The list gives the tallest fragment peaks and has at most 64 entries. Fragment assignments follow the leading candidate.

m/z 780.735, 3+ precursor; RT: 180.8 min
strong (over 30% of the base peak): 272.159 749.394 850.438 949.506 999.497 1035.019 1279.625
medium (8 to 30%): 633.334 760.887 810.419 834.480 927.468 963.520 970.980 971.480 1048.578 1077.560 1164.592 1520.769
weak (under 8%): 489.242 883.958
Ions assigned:
y7+ 834.480
y8+ 949.506
y9+ 1048.578
y13+ 1520.769
y13++ 760.887
y14++ 810.419
y15++ 883.958
y16++ 927.468
y17++ 970.980
y18++ 999.497
y19++ 1035.019
b3+ 272.159
y17++ iso1 971.480
Top candidate: TGLAGSSFVTDQQVDAFARLEK
Confidence: 45%
Alternative assignments: TGIAGSSFVTDQQVDAFARLEK (45%)
The sequence fits with Ile and with Leu.

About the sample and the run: The specimen is from Pseudomonas putida KT2440. The sample: strain: PaW85 (KT2440 isogenic); material: whole cells; genotype: wild type; medium: M9 glucose + casamino acids; time: mid-log phase. Proteolytic enzyme: trypsin. Which instrument? LTQ Orbitrap XL.